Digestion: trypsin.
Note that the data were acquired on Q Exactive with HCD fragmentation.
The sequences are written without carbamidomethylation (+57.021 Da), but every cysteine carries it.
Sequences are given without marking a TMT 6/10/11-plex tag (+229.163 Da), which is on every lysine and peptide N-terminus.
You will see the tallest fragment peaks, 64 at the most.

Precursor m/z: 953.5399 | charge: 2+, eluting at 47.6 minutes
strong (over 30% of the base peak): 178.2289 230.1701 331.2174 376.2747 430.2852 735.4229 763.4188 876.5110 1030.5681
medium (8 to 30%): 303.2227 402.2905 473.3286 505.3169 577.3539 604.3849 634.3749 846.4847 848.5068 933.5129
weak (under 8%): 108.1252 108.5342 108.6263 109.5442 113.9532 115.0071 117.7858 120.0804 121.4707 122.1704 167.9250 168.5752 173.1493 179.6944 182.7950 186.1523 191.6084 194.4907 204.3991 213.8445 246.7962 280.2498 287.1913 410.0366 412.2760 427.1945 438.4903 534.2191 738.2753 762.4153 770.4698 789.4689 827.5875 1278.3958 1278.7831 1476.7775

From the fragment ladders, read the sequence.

The neutral mass is 1905.065 Da for the 2+ precursor at m/z 953.5399.

Reading from the C-terminal end, the y series starts at water plus a proton (19.018):
y1 376.2747: +357.2569 = K(+229.16)
y2 505.3169: +129.0422 = E
y3 604.3849: +99.0680 = V
y ion 789.4689: +185.0840 = a gap that fits A + N, or G + Q (order open)
y ion 846.4847: +57.0158 = G
y ion 933.5129: +87.0282 = S
y ion 1030.5681: +97.0552 = P
y ion 1476.7775: +446.2094 = an unassigned stretch
From the final y ion to the whole peptide (MH+): 429.30 = a gap that fits L/I + S, or T + V, after taking off the terminal +229.16 (order open)

b ladder (N-terminus first), start = proton (1.007):
b1 331.2174: +330.2101 = T with the terminal +229.16
b2 430.2852: +99.0678 = V
b3 577.3539: +147.0687 = F
b4 634.3749: +57.0210 = G
b5 763.4188: +129.0439 = E

The complement of y 1030.5681 lies 113.09 from b 763.4188: L/I

That gives TVFGELPSG<185.0840>VEK; these steps do not settle the rest. L stands for leucine or isoleucine, which have the same mass.

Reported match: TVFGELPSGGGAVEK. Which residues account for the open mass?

185.0840 Da is GGA, whose residues add up to 185.080.
The peptide's calculated mass is 1905.061 Da.

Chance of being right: 99%
Interpreted peaks: imm F at 120.0804, tag ion at 230.1701, a1+ at 303.2227, b1+ at 331.2174, y1+ at 376.2747, a2+ at 402.2905, b2-H2O+ at 412.2760, internal PSGGGA at 427.1945, b2+ at 430.2852, y2+ at 505.3169, b3+ at 577.3539, y3+ at 604.3849, b4+ at 634.3749, a5+ at 735.4229, b5+ at 763.4188, y6+ at 789.4689, y7+ at 846.4847, y8+ at 933.5129, y9+ at 1030.5681, y13+ at 1476.7775